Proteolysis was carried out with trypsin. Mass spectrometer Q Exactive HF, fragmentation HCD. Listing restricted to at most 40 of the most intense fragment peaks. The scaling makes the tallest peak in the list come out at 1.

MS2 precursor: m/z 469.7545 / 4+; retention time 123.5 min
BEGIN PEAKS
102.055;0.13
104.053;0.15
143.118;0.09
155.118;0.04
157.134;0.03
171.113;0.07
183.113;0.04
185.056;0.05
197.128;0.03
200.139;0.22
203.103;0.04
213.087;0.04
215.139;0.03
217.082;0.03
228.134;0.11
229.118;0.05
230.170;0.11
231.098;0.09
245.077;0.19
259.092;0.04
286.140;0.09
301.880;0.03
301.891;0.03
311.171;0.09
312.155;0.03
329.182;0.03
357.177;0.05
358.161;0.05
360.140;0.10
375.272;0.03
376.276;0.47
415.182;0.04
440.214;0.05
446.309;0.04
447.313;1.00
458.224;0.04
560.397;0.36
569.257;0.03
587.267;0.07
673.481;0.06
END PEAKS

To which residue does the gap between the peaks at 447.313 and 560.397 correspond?
The spacing comes out at 113.084. That corresponds to leucine or isoleucine (L/I), residue mass 113.084.

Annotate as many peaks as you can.
376.276 -> y_1 +K(tmt), 447.313 -> y_2 +A, 560.397 -> y_3 +I, 673.481 -> y_4 +I, 228.134 -> b_2 +NL, 329.182 -> b_3 +T, 458.224 -> b_4 +E, 587.267 -> b_5 +E, 311.171 -> b_3-H2O, 312.155 -> b_3-NH3, 440.214 -> b_4-H2O, 569.257 -> b_5-H2O, 200.139 -> a_2, 143.118 -> internal GL-CO, 171.113 -> internal GL, 197.128 -> internal LT-H2O, 203.103 -> internal TE-CO, 213.087 -> internal TE-H2O, 215.139 -> internal LT, 217.082 -> internal DE-CO, 229.118 -> internal LD, 231.098 -> internal TE, 245.077 -> internal DE, 259.092 -> internal EE, 286.140 -> internal GLD, 357.177 -> internal AGLD, 358.161 -> internal LDE, 360.140 -> internal TEE, 415.182 -> internal GLDE, 102.055 -> Imm-E, 104.053 -> Imm-M, 230.170 -> cleaved tag

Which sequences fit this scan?
NLTEEMAGLDEIIAK(tmt) (99%)

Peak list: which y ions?
y1, y2, y3 and y4.

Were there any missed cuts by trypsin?
None were missed.

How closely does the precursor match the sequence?
By calculation the m/z is 469.7538, which means an error of +1.4 ppm.

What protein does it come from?
Myosin-6 (Myh6, Q02566), residues 979 to 993.